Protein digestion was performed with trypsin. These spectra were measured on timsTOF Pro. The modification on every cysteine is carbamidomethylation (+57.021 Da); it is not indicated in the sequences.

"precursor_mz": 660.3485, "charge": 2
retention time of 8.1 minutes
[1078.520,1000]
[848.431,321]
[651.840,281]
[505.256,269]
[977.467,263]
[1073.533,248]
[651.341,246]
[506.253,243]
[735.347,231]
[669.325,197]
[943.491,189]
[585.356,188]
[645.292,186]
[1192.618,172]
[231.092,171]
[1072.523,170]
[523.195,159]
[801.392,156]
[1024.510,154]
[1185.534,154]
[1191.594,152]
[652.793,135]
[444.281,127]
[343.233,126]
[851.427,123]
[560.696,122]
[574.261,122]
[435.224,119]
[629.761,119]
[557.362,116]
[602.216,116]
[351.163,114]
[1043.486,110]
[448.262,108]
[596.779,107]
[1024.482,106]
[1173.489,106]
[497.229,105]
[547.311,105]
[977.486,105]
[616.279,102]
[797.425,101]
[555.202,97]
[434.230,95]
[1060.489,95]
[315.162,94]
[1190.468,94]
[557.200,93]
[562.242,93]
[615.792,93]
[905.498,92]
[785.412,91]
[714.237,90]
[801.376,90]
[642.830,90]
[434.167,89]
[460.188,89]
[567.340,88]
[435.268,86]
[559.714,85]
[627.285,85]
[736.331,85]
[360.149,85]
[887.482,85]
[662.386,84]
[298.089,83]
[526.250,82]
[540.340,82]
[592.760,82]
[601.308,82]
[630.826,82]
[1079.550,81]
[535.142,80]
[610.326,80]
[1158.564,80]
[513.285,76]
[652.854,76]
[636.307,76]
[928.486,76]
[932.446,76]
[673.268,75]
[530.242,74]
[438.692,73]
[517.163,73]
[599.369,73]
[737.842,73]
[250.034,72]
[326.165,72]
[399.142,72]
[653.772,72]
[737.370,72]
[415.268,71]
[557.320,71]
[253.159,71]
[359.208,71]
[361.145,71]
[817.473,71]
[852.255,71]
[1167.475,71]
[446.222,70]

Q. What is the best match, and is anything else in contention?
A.
#1 KITELTEAGETK | 99%

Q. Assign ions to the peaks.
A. 343.233 = b3, 434.230 = y4, 435.224 = b8-NH3++, 505.256 = y5, 557.362 = a5, 567.340 = b5-H2O, 585.356 = b5, 616.279 = y6-H2O, 651.341 = precursor-H2O++, 651.840 = precursor-NH3++, 735.347 = y7, 797.425 = b7-H2O, 848.431 = y8, 943.491 = b9, 977.486 = y9, 1060.489 = y10-H2O, 1078.520 = y10, 1191.594 = y11

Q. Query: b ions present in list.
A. b3, b5 and b9.

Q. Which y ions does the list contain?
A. y4, y5, y7, y8, y9, y10 and y11.